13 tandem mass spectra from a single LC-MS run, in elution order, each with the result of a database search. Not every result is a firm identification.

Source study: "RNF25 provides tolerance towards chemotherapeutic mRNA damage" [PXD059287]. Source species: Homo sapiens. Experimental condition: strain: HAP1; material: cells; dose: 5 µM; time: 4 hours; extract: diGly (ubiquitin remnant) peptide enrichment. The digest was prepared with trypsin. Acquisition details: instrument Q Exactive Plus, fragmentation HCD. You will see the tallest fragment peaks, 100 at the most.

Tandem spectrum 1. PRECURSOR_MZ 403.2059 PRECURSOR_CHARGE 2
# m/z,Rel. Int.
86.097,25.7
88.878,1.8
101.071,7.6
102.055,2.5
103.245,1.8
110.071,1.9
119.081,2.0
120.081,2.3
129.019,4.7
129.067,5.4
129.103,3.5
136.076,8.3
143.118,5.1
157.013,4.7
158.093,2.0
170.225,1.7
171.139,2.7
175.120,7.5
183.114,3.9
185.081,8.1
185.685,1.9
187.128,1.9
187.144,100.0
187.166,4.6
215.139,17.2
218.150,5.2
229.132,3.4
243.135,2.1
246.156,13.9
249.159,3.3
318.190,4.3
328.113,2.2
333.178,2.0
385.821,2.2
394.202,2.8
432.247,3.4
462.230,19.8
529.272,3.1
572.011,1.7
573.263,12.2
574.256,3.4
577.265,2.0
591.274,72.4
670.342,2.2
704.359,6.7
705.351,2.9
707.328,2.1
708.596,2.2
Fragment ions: {"175.120": "y1 +R", "246.156": "y2 +A", "462.230": "y4 +SE", "591.274": "y5 +E", "704.359": "y6 +L", "215.139": "b2 +TL", "158.093": "y1-NH3", "229.132": "y2-NH3", "573.263": "y5-H2O", "187.144": "a2", "394.202": "parent-H2O++", "243.135": "internal-LE", "86.097": "imm. L/I", "102.055": "imm. E"}
Proposed sequence: TLESEAR (high)
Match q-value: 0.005

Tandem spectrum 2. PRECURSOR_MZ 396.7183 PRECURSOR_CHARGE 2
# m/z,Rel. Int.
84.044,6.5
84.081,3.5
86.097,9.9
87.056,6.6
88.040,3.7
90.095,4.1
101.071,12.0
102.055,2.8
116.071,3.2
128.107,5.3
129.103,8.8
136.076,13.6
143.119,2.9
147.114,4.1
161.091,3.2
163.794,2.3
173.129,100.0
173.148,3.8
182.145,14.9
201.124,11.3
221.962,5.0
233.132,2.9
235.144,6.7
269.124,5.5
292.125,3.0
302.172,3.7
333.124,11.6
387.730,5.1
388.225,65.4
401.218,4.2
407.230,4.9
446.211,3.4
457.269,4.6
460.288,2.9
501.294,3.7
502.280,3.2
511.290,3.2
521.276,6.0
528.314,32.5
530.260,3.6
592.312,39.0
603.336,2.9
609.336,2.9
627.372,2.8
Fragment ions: {"147.114": "y1 +K", "407.230": "y3 +M[+15.9949]I", "521.276": "y4 +N", "592.312": "y5 +A", "201.124": "b2 +TV", "129.103": "y1-H2O", "528.314": "y5-CH4SO", "173.129": "a2", "333.124": "internal-ANM[+15.9949]", "446.211": "internal-ANM[+15.9949]I", "84.081": "imm. K-NH3", "86.097": "imm. L/I", "87.056": "imm. N"}
Proposed sequence: TVANM[+15.9949]IK (low)

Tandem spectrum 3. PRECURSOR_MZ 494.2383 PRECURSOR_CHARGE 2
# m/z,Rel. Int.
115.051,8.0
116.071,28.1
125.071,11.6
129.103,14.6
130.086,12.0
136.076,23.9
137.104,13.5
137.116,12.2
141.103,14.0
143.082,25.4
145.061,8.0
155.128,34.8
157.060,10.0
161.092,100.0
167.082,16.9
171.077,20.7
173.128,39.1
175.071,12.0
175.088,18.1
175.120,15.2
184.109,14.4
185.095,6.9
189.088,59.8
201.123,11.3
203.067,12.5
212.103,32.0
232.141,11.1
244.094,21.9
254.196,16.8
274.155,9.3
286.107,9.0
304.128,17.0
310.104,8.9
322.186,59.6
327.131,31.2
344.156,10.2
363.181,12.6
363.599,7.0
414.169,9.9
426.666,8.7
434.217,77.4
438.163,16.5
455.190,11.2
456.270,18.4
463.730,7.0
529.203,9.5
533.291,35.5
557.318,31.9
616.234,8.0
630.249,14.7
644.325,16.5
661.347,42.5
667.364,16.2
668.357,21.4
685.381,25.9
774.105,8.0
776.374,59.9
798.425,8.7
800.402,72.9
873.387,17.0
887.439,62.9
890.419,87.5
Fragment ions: none made
Proposed sequence: not identified

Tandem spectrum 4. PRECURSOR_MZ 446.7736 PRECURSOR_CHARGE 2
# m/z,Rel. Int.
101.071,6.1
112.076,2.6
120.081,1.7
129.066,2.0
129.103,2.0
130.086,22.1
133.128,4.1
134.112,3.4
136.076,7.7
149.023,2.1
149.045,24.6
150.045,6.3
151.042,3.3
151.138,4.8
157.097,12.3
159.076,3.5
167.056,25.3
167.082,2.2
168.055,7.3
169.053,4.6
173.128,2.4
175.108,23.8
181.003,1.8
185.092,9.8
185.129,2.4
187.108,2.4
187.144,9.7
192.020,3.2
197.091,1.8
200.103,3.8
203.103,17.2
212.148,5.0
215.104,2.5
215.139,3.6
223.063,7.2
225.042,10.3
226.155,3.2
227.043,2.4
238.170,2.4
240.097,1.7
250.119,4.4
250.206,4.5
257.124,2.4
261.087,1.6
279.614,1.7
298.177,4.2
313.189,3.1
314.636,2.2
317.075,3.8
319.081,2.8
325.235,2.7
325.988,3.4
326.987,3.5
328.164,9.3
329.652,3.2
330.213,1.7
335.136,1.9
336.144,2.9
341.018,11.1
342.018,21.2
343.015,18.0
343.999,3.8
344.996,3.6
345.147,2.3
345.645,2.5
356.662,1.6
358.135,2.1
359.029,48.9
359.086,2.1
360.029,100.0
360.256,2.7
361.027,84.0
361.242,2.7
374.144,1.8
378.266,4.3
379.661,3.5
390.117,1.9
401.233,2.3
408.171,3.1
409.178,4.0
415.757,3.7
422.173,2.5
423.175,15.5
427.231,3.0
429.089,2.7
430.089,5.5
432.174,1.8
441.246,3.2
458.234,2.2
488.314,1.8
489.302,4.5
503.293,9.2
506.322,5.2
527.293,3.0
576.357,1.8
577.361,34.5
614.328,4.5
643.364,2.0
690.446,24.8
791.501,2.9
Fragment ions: none made
Proposed sequence: not identified

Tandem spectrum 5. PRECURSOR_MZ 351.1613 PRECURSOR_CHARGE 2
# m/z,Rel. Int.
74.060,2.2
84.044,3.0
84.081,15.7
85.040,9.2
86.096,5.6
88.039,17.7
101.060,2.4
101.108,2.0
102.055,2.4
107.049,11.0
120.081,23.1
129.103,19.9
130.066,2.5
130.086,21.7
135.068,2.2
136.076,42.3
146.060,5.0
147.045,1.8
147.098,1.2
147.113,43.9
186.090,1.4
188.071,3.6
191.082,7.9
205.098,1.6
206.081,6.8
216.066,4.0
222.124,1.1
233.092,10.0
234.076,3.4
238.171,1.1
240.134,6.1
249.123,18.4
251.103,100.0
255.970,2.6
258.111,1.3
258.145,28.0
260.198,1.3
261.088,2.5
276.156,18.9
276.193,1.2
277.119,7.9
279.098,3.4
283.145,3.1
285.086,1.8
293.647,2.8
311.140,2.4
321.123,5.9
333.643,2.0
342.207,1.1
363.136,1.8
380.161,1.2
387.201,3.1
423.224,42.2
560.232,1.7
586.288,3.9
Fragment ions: none made
Proposed sequence: no peptide assigned

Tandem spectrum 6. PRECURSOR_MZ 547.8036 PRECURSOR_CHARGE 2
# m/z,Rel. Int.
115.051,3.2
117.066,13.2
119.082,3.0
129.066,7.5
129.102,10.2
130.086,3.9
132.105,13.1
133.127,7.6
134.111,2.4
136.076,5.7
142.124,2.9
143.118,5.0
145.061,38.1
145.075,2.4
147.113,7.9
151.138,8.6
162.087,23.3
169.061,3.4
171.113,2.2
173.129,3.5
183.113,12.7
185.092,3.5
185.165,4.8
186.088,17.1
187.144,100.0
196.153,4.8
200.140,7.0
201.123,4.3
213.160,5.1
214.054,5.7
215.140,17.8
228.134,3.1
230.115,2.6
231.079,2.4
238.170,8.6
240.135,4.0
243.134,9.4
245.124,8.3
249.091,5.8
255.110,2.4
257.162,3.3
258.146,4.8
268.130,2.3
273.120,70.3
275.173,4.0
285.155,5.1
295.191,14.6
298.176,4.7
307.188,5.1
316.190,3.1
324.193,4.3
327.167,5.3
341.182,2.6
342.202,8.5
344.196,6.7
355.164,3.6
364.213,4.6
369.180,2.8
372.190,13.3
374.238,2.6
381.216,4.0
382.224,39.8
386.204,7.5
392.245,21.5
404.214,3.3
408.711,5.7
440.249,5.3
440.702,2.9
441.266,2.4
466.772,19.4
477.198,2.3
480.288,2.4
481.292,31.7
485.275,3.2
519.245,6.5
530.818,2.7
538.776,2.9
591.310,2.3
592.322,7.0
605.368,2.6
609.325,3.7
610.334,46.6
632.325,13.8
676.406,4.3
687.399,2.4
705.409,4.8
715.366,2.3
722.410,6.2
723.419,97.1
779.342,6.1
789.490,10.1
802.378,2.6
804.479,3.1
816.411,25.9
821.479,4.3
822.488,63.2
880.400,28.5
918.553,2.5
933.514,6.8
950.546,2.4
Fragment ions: none made
Proposed sequence: unassigned

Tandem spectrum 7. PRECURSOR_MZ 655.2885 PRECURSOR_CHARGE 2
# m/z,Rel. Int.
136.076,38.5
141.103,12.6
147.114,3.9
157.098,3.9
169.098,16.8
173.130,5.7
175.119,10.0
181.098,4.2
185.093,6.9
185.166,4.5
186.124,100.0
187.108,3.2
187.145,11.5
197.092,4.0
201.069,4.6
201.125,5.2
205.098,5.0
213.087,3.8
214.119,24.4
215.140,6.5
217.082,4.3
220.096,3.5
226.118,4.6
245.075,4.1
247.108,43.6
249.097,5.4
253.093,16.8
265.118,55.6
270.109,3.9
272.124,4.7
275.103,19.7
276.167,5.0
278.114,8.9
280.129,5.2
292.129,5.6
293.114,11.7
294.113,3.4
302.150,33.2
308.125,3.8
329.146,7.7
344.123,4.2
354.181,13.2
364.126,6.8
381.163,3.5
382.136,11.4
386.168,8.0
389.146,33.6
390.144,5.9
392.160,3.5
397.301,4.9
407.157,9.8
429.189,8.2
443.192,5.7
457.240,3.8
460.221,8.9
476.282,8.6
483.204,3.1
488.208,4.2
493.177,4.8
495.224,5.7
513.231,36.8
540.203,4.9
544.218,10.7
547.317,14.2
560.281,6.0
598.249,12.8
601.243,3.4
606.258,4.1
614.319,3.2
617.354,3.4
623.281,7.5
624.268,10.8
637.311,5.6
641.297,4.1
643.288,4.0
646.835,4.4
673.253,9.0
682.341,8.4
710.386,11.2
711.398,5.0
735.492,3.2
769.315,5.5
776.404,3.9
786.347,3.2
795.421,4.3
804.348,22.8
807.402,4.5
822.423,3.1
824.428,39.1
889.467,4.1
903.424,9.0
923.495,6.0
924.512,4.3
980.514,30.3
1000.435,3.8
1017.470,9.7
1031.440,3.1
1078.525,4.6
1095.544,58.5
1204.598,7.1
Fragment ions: {"513.231": "y4", "804.348": "y6 +YQ", "903.424": "y7 +V", "1017.470": "y8 +N", "293.114": "b2 +EY", "407.157": "b3 +N", "495.224": "y4-H2O", "623.281": "y5-H2O", "624.268": "y5-NH3", "786.347": "y6-H2O", "1000.435": "y8-NH3", "275.103": "b2-H2O", "389.146": "b3-H2O", "265.118": "a2", "364.126": "internal-HDE-H2O", "382.136": "internal-HDE", "429.189": "internal-YQH", "544.218": "internal-YQHD", "136.076": "imm. Y"}
Proposed sequence: EYNVYQHDEL (high)
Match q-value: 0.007

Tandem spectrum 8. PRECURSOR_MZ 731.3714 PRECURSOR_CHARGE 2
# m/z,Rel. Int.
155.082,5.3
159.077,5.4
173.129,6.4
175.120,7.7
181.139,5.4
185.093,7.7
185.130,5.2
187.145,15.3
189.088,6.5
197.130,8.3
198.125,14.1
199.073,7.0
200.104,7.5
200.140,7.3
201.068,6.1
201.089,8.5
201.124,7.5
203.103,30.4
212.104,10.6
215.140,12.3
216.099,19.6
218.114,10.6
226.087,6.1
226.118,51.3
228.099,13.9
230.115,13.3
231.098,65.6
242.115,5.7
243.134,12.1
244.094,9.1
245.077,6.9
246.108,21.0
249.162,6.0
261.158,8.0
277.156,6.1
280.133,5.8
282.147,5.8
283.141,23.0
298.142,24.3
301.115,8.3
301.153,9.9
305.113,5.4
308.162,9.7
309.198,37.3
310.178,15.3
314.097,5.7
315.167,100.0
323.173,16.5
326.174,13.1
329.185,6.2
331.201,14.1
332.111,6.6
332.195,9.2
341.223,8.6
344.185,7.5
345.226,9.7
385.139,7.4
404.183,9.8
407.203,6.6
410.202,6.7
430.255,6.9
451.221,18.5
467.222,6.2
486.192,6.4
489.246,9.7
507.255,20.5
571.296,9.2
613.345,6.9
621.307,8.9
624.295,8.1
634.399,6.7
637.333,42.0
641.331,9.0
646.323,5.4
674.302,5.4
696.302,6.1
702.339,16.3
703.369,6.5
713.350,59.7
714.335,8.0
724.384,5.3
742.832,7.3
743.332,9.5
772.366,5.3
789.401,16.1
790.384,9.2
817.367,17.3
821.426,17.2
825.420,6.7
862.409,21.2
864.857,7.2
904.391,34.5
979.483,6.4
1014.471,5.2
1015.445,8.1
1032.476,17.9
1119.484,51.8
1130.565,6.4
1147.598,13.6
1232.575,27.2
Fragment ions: {"218.114": "y2 +QA", "315.167": "y3 +P", "637.333": "y7", "821.426": "y9 +PS", "189.088": "b2 +TS", "246.108": "b3 +G", "641.331": "b7", "825.420": "b9 +PS", "979.483": "b11 +PG", "200.104": "y2-H2O", "201.089": "y2-NH3", "298.142": "y3-NH3", "228.099": "b3-H2O", "624.295": "b7-NH3", "1130.565": "b13-NH3", "226.118": "internal-GPA", "242.115": "internal-SPG", "282.147": "internal-PSP", "283.141": "internal-PAN", "323.173": "internal-PGPA", "507.255": "internal-PSPGPA"}
Proposed sequence: TSGLPANPSPGPAPQA (high)
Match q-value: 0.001

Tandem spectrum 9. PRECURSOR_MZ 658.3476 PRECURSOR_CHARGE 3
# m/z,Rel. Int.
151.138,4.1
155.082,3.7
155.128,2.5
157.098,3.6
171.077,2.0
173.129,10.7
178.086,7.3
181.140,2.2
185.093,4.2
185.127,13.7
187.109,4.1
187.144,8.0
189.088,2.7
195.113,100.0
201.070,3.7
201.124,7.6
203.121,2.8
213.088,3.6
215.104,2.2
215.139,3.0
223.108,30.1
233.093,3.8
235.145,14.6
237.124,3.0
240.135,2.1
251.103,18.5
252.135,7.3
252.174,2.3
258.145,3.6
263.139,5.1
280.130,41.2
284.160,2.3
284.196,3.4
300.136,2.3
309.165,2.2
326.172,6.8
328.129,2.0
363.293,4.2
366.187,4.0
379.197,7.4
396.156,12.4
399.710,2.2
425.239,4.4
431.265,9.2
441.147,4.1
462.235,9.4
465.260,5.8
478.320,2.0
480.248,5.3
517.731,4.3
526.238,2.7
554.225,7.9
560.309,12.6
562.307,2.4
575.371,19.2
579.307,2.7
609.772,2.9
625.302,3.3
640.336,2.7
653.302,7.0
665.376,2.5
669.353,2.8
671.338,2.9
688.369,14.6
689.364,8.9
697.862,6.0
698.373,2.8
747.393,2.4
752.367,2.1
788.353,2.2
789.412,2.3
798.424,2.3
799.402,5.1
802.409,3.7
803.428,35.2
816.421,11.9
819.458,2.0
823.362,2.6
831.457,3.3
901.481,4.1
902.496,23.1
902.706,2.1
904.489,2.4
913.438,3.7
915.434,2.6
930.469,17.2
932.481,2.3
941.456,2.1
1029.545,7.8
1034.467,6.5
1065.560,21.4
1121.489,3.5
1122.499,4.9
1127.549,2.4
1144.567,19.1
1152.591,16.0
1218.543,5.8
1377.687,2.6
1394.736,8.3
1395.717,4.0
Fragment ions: none made
Proposed sequence: not identified

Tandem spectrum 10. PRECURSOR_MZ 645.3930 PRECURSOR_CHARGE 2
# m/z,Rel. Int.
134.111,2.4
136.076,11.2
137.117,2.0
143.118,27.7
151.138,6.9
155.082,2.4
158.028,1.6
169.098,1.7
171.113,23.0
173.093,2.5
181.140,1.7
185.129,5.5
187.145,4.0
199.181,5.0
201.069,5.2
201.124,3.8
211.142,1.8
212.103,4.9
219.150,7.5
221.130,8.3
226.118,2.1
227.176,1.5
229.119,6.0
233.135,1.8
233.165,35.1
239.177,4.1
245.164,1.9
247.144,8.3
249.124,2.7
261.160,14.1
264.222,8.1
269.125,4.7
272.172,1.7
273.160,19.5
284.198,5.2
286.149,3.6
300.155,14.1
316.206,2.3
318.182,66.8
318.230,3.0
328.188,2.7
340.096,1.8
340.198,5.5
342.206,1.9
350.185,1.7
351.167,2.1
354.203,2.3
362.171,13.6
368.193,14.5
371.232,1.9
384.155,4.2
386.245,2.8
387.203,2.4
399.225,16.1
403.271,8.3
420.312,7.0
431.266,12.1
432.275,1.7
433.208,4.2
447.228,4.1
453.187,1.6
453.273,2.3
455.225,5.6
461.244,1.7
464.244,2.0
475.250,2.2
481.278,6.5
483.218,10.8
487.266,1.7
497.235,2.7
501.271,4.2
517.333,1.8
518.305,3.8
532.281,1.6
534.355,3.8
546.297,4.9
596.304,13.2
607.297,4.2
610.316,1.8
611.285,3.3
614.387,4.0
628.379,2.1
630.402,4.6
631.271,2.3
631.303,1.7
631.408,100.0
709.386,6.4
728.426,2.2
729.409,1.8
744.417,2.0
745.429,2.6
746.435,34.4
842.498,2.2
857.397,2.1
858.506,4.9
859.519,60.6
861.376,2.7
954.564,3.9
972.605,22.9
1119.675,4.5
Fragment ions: none made
Proposed sequence: no confident match

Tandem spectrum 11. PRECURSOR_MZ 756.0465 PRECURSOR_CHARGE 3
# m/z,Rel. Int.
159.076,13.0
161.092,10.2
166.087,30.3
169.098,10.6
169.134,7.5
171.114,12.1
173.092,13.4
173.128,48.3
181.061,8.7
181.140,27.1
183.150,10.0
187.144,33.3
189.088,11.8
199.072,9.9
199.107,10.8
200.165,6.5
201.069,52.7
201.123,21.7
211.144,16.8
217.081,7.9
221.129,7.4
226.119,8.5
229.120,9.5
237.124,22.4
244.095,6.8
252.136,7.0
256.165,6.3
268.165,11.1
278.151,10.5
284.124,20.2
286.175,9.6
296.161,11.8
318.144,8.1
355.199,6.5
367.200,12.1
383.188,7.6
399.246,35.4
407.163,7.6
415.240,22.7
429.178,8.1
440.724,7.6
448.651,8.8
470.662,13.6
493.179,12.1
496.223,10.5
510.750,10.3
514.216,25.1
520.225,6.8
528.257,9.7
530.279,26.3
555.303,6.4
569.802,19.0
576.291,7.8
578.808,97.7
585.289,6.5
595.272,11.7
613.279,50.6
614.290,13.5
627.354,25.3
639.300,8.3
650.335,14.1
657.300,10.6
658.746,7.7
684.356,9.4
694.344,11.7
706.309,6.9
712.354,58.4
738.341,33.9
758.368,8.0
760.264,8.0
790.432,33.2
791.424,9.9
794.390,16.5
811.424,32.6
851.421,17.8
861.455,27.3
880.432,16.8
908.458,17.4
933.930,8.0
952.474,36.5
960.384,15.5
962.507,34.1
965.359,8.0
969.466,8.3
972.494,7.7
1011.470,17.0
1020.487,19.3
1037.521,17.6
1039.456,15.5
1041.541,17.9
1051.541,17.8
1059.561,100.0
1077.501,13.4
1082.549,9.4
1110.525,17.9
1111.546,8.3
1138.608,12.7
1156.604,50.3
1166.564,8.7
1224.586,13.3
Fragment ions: none made
Proposed sequence: no peptide assigned

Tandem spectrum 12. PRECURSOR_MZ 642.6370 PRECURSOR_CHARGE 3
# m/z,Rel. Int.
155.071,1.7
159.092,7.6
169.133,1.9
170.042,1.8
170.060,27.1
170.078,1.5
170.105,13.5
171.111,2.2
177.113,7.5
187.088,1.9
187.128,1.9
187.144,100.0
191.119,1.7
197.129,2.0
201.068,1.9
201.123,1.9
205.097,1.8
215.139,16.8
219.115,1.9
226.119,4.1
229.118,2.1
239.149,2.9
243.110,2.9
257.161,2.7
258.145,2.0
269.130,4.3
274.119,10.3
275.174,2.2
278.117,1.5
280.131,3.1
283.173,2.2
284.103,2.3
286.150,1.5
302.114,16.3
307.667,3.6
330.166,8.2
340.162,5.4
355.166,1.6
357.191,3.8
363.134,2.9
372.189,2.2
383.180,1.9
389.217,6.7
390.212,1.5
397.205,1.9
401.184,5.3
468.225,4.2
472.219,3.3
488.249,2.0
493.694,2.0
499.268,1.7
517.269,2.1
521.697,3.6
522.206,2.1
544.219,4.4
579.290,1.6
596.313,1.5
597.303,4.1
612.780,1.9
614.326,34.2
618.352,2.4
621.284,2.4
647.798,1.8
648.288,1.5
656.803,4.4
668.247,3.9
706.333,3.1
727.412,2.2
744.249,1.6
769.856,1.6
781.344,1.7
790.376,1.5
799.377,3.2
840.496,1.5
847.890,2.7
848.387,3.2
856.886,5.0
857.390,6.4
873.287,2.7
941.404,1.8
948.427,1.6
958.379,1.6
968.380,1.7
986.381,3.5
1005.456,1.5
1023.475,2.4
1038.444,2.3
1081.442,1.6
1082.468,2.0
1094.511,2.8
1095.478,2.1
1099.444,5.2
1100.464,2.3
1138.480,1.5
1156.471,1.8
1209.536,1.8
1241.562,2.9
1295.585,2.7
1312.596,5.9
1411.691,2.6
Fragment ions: none made
Proposed sequence: no confident match

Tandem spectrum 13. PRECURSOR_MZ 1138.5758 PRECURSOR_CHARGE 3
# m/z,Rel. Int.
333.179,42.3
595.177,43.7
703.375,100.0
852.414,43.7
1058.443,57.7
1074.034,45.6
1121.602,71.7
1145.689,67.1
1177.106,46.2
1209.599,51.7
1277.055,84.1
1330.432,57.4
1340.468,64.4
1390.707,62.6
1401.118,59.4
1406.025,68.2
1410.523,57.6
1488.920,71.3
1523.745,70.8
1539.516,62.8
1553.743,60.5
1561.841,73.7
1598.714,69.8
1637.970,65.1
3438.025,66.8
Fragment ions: none made
Proposed sequence: no reliable match